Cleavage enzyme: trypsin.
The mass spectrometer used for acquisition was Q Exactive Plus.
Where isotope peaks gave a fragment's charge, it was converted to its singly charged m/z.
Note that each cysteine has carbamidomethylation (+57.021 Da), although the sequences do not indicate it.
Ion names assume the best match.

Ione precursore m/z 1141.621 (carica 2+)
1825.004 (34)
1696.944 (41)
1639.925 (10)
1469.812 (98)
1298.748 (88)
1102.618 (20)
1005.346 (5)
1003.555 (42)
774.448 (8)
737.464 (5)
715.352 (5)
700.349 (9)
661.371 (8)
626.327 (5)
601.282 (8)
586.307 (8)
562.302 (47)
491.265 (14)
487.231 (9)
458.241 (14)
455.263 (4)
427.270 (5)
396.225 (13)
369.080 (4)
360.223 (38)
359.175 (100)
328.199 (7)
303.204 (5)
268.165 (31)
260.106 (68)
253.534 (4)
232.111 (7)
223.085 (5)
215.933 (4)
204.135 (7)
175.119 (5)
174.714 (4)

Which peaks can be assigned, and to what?
204.135 = y2; 303.204 = y3; 360.223 = y4; 491.265 = y5; 562.302 = y6; 661.371 = y7; 774.448 = y8; 1003.555 = y10; 1102.618 = y11; 1298.748 = y13; 1469.812 = y15; 1639.925 = y17; 1696.944 = y18; 1825.004 = y20; 260.106 = b2; 359.175 = b3; 458.241 = b4; 586.307 = b6; 700.349 = b8; 232.111 = a2

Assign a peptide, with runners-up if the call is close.
VCVVGAGGIGNPVVTQLVAMGVGK, probability 99%

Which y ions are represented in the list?
y2, y3, y4, y5, y6, y7, y8, y10, y11, y13, y15, y17, y18 and y20.